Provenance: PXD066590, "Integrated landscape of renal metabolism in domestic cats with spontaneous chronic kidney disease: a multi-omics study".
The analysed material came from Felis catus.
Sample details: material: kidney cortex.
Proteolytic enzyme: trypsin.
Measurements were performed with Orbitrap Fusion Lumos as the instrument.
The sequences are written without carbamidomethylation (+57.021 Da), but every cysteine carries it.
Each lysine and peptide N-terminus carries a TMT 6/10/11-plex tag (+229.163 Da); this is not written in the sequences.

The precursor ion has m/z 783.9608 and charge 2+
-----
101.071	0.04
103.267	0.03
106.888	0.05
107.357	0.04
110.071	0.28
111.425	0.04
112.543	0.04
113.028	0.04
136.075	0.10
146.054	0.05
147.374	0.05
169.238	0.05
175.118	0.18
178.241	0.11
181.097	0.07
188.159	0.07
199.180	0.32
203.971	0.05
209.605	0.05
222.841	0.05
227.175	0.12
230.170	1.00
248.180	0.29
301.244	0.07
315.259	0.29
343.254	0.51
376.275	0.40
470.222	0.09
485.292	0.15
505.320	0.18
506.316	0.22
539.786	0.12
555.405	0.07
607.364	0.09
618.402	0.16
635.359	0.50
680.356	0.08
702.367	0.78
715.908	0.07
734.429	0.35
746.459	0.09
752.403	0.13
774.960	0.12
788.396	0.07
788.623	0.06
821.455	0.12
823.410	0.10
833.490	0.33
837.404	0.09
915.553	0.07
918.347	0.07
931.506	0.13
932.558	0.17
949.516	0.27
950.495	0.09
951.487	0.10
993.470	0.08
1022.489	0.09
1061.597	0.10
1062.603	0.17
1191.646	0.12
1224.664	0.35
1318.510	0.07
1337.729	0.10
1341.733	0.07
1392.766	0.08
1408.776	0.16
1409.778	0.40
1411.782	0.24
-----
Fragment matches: 376.275: y1 +K, 505.320: y2 +E, 618.402: y3 +L, 746.459: y4 +Q, 833.490: y5 +S, 932.558: y6 +V, 1061.597: y7 +E, 1224.664: y8 +Y, 343.254: b1 +L, 506.316: b2 +Y, 635.359: b3 +E, 734.429: b4 +V, 821.455: b5 +S, 949.516: b6 +Q, 1062.603: b7 +L, 1191.646: b8 +E, 931.506: b6-18, 315.259: a1, 607.364: a3, 774.960: prec-18^2, 101.071: Imm-Q, 136.075: Imm-Y, 230.170: intact tag
ID: LYEVSQLEK
Probability: 99%
Molecular formula: C66[13C]8H121N13[15N]2O21 | Monoisotopic mass: 1565.9071 Da | Matched intensity: 51% | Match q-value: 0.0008 | Protein match: Cytosolic non-specific dipeptidase (CNDP2, A0ABI7X4T6) | Protein positions: 467-475 | Species: Felis catus | Precursor neutral mass: 1565.907 Da | Specificity: one end was not made by the enzyme | Order not fixed by the main ion series: none